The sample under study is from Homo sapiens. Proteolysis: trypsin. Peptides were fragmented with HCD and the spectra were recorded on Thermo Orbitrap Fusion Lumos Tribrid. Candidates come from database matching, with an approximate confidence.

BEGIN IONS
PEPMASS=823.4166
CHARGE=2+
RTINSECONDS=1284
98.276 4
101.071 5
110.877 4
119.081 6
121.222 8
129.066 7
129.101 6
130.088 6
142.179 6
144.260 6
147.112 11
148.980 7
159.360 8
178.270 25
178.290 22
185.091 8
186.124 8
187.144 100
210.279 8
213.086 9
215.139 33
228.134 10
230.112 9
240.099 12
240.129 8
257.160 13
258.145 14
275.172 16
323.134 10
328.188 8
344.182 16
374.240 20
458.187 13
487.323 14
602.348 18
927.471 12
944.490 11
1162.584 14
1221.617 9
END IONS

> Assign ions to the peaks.
101.07 (imm Q); 129.10 (y1-18); 130.09 (y1-17); 147.11 (y1); 187.14 (a2); 215.14 (b2); 228.13 (internal VQ); 230.11 (internal TQ); 257.16 (y2-18); 258.15 (y2-17); 275.17 (y2); 328.19 (internal VDL); 344.18 (b3); 374.24 (y3); 458.19 (internal QDVD); 487.32 (y4); 602.35 (y5); 927.47 (y8-17)

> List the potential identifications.
TLETQEQDVDLVQK - secure

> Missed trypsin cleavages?
Missed cleavages: none.

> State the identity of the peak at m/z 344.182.
The ion at m/z 344.182 is b3, corresponding to the first 3 residues (TLE), charge 1+.

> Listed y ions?
y1, y2, y3, y4 and y5.

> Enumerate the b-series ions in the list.
b2 and b3.